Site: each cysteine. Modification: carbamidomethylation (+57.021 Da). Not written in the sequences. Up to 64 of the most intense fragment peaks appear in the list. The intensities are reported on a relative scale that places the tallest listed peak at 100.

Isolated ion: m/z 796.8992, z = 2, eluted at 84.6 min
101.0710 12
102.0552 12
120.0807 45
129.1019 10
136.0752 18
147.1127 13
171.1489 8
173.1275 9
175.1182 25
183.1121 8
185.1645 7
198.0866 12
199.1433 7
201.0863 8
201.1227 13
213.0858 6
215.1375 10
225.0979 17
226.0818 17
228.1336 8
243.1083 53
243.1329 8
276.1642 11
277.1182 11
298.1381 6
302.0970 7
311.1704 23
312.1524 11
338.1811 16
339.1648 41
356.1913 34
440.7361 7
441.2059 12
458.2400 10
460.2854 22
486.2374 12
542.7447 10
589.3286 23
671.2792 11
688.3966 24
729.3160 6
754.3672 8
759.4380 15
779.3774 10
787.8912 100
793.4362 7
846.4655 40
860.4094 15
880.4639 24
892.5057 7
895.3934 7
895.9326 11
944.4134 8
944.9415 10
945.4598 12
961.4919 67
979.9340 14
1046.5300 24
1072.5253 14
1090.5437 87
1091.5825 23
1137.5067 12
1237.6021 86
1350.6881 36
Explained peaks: y1 +R (175.1182); y2 +T (276.1642); y4 +AL (460.2854); y5 +E (589.3286); y6 +V (688.3966); y7 +A (759.4380); y8 +S (846.4655); y9 +D (961.4919); y10 +E (1090.5437); y11 +F (1237.6021); y12 +L (1350.6881); b2 +QN (243.1083); b3 +L (356.1913); y10-H2O (1072.5253); b2-H2O (225.0979); b2-NH3 (226.0818); b3-H2O (338.1811); b3-NH3 (339.1648); b4-NH3 (486.2374); b6-H2O (729.3160); a1 (101.0710); parent-H2O++ (787.8912); internal-EA (201.0863); internal-LT (215.1375); internal-NL (228.1336); internal-FE (277.1182); immonium E (102.0552); immonium F (120.0807)
Sequence: QNLFEDSAVEALTR [almost certain]
Molecular formula: C68H109N19O25; Mass error: -0.2 ppm; Intensity explained: 68%; Cleavages seen: 11 of 13

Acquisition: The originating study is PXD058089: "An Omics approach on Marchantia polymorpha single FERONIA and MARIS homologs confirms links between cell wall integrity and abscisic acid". Species sampled: Marchantia polymorpha. Recorded for this sample: run type: fraction series; material: thallus with rhizoids; pooled conditions: Tak-1, Tak-2, Mpfer-1, Mpmri-1; extract: strong cation exchange fractionation; fraction: SCX fraction 6. The digestion used trypsin. Fragmentation: HCD; instrument: Q Exactive Plus.